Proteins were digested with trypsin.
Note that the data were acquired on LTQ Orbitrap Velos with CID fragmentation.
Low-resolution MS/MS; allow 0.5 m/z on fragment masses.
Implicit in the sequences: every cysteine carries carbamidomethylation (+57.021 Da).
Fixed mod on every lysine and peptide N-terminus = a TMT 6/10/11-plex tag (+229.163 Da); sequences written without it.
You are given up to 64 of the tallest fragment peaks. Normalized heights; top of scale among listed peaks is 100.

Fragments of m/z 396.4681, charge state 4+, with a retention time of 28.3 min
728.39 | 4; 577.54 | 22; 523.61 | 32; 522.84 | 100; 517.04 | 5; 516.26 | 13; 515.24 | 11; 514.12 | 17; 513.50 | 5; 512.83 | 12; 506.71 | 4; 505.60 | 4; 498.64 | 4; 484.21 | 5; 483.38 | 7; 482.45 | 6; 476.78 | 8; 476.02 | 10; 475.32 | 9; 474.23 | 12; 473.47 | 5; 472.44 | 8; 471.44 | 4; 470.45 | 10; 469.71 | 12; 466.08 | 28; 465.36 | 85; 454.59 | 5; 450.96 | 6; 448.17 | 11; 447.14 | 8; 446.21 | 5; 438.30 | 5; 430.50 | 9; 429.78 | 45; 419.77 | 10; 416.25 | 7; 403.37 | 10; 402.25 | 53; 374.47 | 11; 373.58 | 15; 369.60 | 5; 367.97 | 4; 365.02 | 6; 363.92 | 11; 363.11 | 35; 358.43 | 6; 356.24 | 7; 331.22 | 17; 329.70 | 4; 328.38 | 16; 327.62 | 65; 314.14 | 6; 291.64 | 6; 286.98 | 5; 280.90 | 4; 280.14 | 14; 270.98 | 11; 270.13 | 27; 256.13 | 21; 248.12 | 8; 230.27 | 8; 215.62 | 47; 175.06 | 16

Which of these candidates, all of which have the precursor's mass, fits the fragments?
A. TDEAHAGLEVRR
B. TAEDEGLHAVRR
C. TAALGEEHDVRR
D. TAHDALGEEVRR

The answer is TAHDALGEEVRR, option D.

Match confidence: secure
Identified fragments:
- y1, 175.06
- y3(2+), 215.62
- b3(2+), 270.13
- y4(2+), 280.14
- b4(2+), 327.62
- y2 or b1, 331.22
- b5(2+), 363.11
- y6(2+), 373.58
- b2, 402.25
- b2 isotope, 403.37
- b6(2+), 419.77
- y7(2+), 429.78
- b7(2+), 448.17
- y8(2+), 465.36
- b11(3+), 470.45
- b8(2+), 512.83
- y9(2+), 522.84
- b9(2+), 577.54